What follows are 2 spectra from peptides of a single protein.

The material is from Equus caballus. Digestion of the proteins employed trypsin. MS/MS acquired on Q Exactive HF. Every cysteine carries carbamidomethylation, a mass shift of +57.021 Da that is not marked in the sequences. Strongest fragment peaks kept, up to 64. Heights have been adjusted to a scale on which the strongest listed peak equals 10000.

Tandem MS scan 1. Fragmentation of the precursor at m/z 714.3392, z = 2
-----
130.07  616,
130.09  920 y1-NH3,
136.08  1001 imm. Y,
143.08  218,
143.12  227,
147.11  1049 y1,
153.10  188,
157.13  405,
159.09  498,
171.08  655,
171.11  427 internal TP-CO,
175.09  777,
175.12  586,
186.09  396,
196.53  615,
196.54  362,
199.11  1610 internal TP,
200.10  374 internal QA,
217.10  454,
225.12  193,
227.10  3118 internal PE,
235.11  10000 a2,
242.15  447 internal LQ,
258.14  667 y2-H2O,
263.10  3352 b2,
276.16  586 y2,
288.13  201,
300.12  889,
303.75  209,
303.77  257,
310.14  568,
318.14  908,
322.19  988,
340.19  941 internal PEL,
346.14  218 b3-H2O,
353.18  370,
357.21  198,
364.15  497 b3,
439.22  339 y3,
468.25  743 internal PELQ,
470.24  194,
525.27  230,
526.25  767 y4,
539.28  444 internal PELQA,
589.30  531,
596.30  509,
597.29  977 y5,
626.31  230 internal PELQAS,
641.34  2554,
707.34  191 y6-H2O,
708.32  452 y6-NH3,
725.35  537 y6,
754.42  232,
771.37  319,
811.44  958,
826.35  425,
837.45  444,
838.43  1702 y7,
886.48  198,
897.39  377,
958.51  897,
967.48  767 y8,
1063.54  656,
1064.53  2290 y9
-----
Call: DFTPELQASYQ[Deamidated]K - high, 99%

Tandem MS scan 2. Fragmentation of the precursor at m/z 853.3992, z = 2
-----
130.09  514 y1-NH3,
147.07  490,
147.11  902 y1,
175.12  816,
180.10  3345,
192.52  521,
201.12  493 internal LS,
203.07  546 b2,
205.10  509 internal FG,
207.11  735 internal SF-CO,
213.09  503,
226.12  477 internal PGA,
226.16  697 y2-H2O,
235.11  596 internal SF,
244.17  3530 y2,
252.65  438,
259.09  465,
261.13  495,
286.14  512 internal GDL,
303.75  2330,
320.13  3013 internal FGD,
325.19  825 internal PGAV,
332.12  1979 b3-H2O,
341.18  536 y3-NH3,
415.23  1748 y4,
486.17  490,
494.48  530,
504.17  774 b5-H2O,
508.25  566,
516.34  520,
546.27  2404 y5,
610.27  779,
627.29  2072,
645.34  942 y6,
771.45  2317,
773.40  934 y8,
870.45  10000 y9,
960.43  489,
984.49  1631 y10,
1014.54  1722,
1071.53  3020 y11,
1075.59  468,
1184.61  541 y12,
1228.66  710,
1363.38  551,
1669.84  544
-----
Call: DSFGDLSNPGAVMGNPK - high, 99%

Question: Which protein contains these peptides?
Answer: Hemoglobin subunit beta (HBB, P02062).

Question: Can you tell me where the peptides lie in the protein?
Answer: DSFGDLSNPGAVMGNPK (43-59), DFTPELQASYQK (121-132).

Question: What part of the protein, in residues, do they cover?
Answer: Of 146 residues, they cover 29 (20%).